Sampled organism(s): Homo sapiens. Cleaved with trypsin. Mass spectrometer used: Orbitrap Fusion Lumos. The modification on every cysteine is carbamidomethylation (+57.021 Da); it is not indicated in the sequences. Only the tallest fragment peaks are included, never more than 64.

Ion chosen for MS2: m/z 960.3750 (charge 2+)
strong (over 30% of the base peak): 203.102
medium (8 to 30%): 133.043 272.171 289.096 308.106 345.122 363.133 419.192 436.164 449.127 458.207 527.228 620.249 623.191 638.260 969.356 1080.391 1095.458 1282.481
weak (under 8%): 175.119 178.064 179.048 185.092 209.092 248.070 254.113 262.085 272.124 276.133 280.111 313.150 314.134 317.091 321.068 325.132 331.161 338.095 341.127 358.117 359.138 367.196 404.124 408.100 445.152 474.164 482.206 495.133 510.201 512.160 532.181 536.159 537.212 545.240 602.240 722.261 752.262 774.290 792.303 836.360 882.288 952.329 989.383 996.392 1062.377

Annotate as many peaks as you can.
b(2) at 203.102, Imm-C(cam) at 133.043, CFQ internal at 436.164, b(5) at 638.260, y(11) at 1282.481, PTCV internal at 458.207, b(3)-H2O at 345.122, CCQ internal at 449.127, b(3) at 363.133, b(5)-H2O at 620.249, b(9) at 1095.458, y(3)-H2O at 313.150, b(4) at 510.201, PTCVS internal at 545.240, PTC internal at 359.138, y(4)-NH3 at 474.164, SCCQ internal at 536.159, PTC-H2O internal at 341.127, y(3) at 331.161, b(2)-H2O at 185.092, b(7) at 836.360, y(3)-NH3 at 314.134, TCFQ internal at 537.212, a(4) at 482.206, SSCC internal at 495.133, b(8) at 996.392, SCC internal at 408.100

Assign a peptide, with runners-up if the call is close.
{"TTCFQPTCVSSCCQPS": "99%"}